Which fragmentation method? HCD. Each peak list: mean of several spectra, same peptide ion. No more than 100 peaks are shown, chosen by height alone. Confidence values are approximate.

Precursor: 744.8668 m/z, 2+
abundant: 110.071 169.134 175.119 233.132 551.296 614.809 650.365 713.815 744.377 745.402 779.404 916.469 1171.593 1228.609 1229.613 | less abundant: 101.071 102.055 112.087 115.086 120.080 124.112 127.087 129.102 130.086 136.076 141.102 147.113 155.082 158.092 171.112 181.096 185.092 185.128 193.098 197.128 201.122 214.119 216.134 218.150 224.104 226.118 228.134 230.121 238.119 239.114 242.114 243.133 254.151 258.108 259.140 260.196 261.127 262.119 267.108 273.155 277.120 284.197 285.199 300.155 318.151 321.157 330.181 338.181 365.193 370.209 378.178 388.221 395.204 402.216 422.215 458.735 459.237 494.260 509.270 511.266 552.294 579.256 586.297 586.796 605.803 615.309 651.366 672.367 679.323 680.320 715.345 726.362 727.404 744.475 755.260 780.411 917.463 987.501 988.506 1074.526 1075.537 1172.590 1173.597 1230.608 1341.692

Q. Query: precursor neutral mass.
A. Result 1487.719 Da; calc: (m/z − 1.00728) × 2.

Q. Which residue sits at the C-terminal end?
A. The residue is arginine (R).

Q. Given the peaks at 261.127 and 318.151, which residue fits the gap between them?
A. Taking the difference yields 57.024, in agreement with glycine (G), residue mass 57.021.

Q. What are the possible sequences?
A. M(+15.99)IGPSAHEVGVGYR 99%

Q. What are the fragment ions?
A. 102.055 E immonium | 110.071 H immonium | 112.087 R-17 immonium | 127.087 int GP-28 | 136.076 Y immonium | 155.082 int GP | 158.092 y1-17 | 171.112 int IG | 175.119 y1 | 185.092 int PS | 197.128 b2-64 | 214.119 int GVG | 224.104 int GPS-18 | 233.132 a2 | 239.114 int HE-28 | 242.114 int GPS | 254.151 b3-64 | 261.127 b2 | 267.108 int HE | 318.151 b3 | 321.157 y2-17 | 338.181 y2 | 378.178 y3-17 | 395.204 y3 | 458.735 y8^2 | 459.237 y8^2 isotope | 509.270 b6-64 | 551.296 y5 | 552.294 y5 isotope | 586.297 y11^2 | 586.796 y11^2 isotope | 605.803 y12-18^2 | 614.809 y12^2 | 615.309 y12^2 isotope | 650.365 y6 | 651.366 y6 isotope | 779.404 y7 | 780.411 y7 isotope | 916.469 y8 | 917.463 y8 isotope | 987.501 y9 | 988.506 y9 isotope | 1074.526 y10 | 1075.537 y10 isotope | 1171.593 y11 | 1172.590 y11 isotope | 1173.597 y11 2nd isotope | 1228.609 y12 | 1229.613 y12 isotope | 1230.608 y12 2nd isotope | 1341.692 y13

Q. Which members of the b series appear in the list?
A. b2 and b3.

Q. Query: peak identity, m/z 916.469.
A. Peak at m/z 916.469, assigned y8: the last 8 residues (HEVGVGYR), charge 1+.